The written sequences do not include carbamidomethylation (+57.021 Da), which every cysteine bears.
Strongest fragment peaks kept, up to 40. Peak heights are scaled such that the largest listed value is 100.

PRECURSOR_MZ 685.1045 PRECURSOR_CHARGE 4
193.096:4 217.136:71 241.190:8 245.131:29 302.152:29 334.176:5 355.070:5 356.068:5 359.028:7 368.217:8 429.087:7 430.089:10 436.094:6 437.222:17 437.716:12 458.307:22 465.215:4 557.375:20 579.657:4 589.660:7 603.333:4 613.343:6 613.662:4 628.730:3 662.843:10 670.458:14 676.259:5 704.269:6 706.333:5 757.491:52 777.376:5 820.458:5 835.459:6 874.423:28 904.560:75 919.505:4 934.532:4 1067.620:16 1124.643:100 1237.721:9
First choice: (+42.01)-LICCDILDVLDKHLIPAANTGESK (35%)
Observed mass: 2736.389 Da
Fragment matches:
193.096:4(?) 217.136:71(?) 241.190:8(a2+) 245.131:29(?) 302.152:29(?) 334.176:5(?) 355.070:5(?) 356.068:5(?) 359.028:7(?) 368.217:8(?) 429.087:7(?) 430.089:10(?) 436.094:6(?) 437.222:17(?) 437.716:12(y9++) 458.307:22(?) 465.215:4(?) 557.375:20(?) 579.657:4(?) 589.660:7(?) 603.333:4(y17+++) 613.343:6(?) 613.662:4(?) 628.730:3(?) 662.843:10(?) 670.458:14(?) 676.259:5(?) 704.269:6(b5+) 706.333:5(y7+) 757.491:52(?) 777.376:5(y8+) 820.458:5(?) 835.459:6(?) 874.423:28(y9+) 904.560:75(?) 919.505:4(?) 934.532:4(?) 1067.620:16(?) 1124.643:100(?) 1237.721:9(?)

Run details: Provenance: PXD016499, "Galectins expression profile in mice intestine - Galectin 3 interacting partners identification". The sample was prepared from Mus musculus. Recorded for this sample: strain: C57BL/6; material: jejunum enterocytes. Peptides were generated by digestion with trypsin. Method used for fragmentation: HCD.